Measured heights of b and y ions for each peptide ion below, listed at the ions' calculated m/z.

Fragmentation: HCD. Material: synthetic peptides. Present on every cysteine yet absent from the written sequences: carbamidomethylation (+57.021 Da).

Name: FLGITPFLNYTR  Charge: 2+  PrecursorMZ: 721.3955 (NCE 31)
(175.119 3) = y1
(261.160 28) = b2
(318.181 40) = b3
(431.265 4) = b4
(439.230 1) = y3
(455.743 14) = y7++
(506.267 10) = y8++
(532.313 5) = b5
(553.273 5) = y4
(666.357 6) = y5
(813.425 3) = y6
(910.478 100) = y7
(1011.526 62) = y8
(1124.610 6) = y9
(1181.631 50) = y10
(1294.715 3) = y11

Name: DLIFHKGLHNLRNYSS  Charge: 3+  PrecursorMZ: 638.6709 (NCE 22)
(106.050 7) = y1
(193.082 5) = y2
(229.118 46) = b2
(342.202 27) = b3
(495.741 10) = y8++
(531.298 20) = b9++
(580.794 10) = y10++
(588.320 10) = b10++
(644.841 17) = y11++
(713.371 39) = y12++
(739.373 5) = y6
(754.425 2) = b6
(786.905 100) = y13++
(843.447 49) = y14++
(853.416 12) = y7
(861.465 5) = b14++
(904.981 10) = b15++

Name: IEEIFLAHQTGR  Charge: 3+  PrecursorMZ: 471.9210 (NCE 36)
(175.119 10) = y1
(232.140 6) = y2
(243.134 55) = b2
(299.656 37) = y5++
(333.188 20) = y3
(335.175 22) = y6++
(372.177 22) = b3
(391.717 17) = y7++
(461.247 43) = y4
(465.251 22) = y8++
(521.793 5) = y9++
(586.315 2) = y10++
(598.306 67) = y5
(669.343 100) = y6
(782.427 54) = y7
(929.495 49) = y8
(1042.579 7) = y9

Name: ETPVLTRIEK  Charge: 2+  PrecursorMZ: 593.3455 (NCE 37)
(147.113 7) = y1
(231.098 7) = b2
(276.155 2) = y2
(380.240 3) = y6++
(389.239 2) = y3
(429.774 4) = y7++
(478.300 47) = y8++
(528.824 3) = y9++
(545.341 6) = y4
(646.388 34) = y5
(759.472 100) = y6
(797.452 2) = b7
(858.541 43) = y7
(955.594 57) = y8
(1039.578 2) = b9

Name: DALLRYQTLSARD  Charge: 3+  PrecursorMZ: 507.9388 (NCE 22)
(187.071 30) = b2
(224.611 1) = y4++
(281.153 3) = y5++
(300.155 16) = b3
(361.183 4) = y3
(413.239 2) = b4
(430.735 3) = b7++
(448.215 33) = y4
(481.259 8) = b8++
(537.801 1) = b9++
(555.289 23) = y9++
(561.299 13) = y5
(569.341 4) = b5
(611.831 100) = y10++
(662.347 16) = y6
(668.373 88) = y11++
(703.891 1) = y12++
(732.404 1) = b6
(860.462 3) = b7
(953.469 1) = y8
(961.510 5) = b8

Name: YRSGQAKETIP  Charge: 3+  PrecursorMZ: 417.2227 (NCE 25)
(116.071 100) = y1
(320.172 5) = b2
(332.164 3) = b6++
(396.212 7) = b7++
(460.733 8) = b8++
(511.257 34) = b9++
(567.799 25) = b10++
(592.284 7) = b5
(663.321 26) = b6
(791.416 5) = b7
(920.458 4) = b8

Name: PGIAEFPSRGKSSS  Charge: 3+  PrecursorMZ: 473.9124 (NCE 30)
(106.050 6) = y1
(155.081 80) = b2
(193.082 10) = y2
(268.166 26) = b3
(280.114 3) = y3
(339.203 10) = b4
(403.212 36) = y8++
(465.230 3) = y5
(468.245 35) = b5
(476.746 61) = y9++
(541.267 23) = y10++
(570.812 5) = b11++
(576.786 100) = y11++
(614.328 4) = b12++
(615.314 6) = b6
(621.331 2) = y6
(633.328 34) = y12++
(661.839 88) = y13++
(708.363 7) = y7
(805.416 78) = y8
(952.485 25) = y9
(1081.527 11) = y10
(1152.564 12) = y11

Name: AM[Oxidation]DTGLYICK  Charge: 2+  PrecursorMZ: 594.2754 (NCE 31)
(147.113 13) = y1
(219.080 26) = b2
(307.143 79) = y2
(334.107 16) = b3
(420.228 32) = y3
(435.154 5) = b4
(492.176 2) = b5
(558.757 6) = y9++
(583.291 33) = y4
(605.260 5) = b6
(696.375 8) = y5
(753.396 45) = y6
(768.323 4) = b7
(854.444 34) = y7
(969.471 100) = y8
(1116.506 2) = y9

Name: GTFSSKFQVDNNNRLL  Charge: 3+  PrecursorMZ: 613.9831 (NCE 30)
(132.102 54) = y1
(159.076 54) = b2
(245.186 30) = y2
(393.177 5) = b4
(401.287 14) = y3
(442.219 5) = b8++
(491.753 19) = b9++
(515.330 38) = y4
(543.289 11) = y9++
(629.373 35) = y5
(680.870 19) = y11++
(724.386 46) = y12++
(743.416 73) = y6
(755.372 14) = b7
(767.902 92) = y13++
(841.436 100) = y14++
(858.443 92) = y7
(883.431 14) = b8
(957.511 38) = y8
(982.499 32) = b9
(1085.570 30) = y9
(1232.638 30) = y10

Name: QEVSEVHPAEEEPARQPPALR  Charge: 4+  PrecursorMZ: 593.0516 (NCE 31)
(175.119 4) = y1
(258.108 4) = b2
(503.301 12) = y9++
(520.943 19) = y14+++
(553.346 3) = y5
(566.629 12) = y15+++
(567.823 6) = y10++
(599.652 5) = y16+++
(632.344 6) = y11++
(642.666 4) = y17+++
(671.676 35) = y18+++
(681.404 1) = y6
(696.865 9) = y12++
(704.699 12) = y19+++
(732.384 12) = y13++
(747.713 1) = y20+++
(780.910 100) = y14++
(849.440 11) = y15++
(898.974 2) = y16++

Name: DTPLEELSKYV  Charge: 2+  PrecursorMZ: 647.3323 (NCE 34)
(118.086 10) = y1
(217.082 20) = b2
(281.150 41) = y2
(314.135 4) = b3
(409.245 11) = y3
(427.219 4) = b4
(496.277 13) = y4
(539.295 100) = y9++
(556.261 4) = b5
(589.819 1) = y10++
(609.361 7) = y5
(685.304 5) = b6
(738.403 10) = y6
(867.446 20) = y7
(885.420 4) = b8
(980.530 8) = y8
(1077.583 13) = y9
(1176.578 3) = b10

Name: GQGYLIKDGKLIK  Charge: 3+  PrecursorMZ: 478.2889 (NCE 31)
(147.113 27) = y1
(186.087 32) = b2
(243.109 4) = b3
(260.197 9) = y2
(279.702 18) = y5++
(337.216 2) = y6++
(373.281 7) = y3
(401.263 12) = y7++
(457.805 14) = y8++
(514.347 21) = y9++
(558.397 9) = y5
(587.335 2) = b11++
(595.879 9) = y10++
(624.390 100) = y11++
(673.424 18) = y6
(688.419 1) = y12++
(801.519 20) = y7
(914.603 8) = y8
(1027.687 2) = y9

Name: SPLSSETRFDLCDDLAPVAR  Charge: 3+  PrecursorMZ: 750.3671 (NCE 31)
(175.119 15) = y1
(185.092 30) = b2
(221.642 4) = y4++
(246.156 3) = y2
(298.176 16) = b3
(385.208 6) = b4
(429.719 2) = b8++
(442.277 23) = y4
(513.314 16) = y5
(560.767 3) = b10++
(617.309 3) = b11++
(626.398 21) = y6
(741.425 18) = y7
(812.351 6) = b14++
(824.909 16) = y14++
(856.452 13) = y8
(858.432 4) = b8
(868.893 2) = b15++
(889.431 11) = y15++
(904.412 3) = b16++
(932.947 36) = y16++
(976.463 100) = y17++
(1016.483 8) = y9
(1033.005 45) = y18++
(1120.527 6) = b10
(1129.567 7) = y10
(1623.696 2) = b14

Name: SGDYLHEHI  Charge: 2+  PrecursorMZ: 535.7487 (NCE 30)
(132.102 14) = y1
(145.061 16) = b2
(260.088 45) = b3
(268.135 3) = y4++
(269.161 28) = y2
(324.677 5) = y5++
(398.203 13) = y3
(406.208 21) = y6++
(423.151 10) = b4
(463.722 22) = y7++
(470.201 26) = b8++
(492.233 26) = y8++
(535.262 44) = y4
(536.235 100) = b5
(648.346 34) = y5
(673.294 5) = b6
(802.337 9) = b7
(811.410 18) = y6
(926.437 13) = y7
(939.396 13) = b8
(983.458 5) = y8